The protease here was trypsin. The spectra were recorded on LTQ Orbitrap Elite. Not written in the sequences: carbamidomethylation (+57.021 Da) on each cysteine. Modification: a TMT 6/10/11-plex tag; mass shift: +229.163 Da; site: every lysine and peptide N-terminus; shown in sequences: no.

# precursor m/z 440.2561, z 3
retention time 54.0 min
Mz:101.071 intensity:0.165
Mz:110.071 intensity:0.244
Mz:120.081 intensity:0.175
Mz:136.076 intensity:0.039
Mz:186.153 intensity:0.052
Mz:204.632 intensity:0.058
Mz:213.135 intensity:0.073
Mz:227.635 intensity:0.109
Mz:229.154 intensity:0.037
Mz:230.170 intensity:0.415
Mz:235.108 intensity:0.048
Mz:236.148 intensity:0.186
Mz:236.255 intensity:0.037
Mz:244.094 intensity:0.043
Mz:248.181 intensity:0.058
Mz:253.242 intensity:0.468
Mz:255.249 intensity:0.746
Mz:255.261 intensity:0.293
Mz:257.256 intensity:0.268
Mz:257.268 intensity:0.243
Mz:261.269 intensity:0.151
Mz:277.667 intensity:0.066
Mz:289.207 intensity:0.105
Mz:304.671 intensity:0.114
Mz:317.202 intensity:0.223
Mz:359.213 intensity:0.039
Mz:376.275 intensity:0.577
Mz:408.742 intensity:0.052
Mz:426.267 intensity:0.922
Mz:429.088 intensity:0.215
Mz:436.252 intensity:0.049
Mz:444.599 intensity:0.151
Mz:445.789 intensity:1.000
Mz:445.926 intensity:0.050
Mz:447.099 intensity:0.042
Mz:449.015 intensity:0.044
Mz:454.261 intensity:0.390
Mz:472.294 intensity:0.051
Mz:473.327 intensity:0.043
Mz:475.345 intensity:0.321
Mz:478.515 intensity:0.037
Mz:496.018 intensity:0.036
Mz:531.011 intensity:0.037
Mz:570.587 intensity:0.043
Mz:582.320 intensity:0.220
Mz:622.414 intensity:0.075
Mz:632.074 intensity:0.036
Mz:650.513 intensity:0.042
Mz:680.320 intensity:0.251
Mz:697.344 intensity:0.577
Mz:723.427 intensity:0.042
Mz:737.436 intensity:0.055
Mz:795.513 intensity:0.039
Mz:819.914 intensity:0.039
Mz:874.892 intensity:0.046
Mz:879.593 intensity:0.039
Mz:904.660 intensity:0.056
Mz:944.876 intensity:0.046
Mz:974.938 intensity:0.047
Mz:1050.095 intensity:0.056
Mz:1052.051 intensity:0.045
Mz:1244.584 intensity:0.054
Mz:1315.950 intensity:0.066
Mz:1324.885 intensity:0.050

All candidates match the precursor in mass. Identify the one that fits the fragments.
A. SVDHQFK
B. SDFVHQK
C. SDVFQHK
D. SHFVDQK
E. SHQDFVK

The answer is E. Tally of matched b and y ions: 2 for A, 2 for B, 2 for C, 4 for D and 9 for E.

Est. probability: 99%
Peak labels: {"Imm-Q": 101.071, "Imm-H": 110.071, "Imm-F": 120.081, "b(2) 2+": 227.635, "tag ion": 230.170, "int. QD": 244.094, "a(1)": 289.207, "b(1)": 317.202, "y(1)": 376.275, "a(2)": 426.267, "b(2)-H2O": 436.252, "b(2)": 454.261, "y(2)": 475.345, "b(3)": 582.320, "y(3)": 622.414, "b(4)-NH3": 680.320, "b(4)": 697.344, "y(4)": 737.436}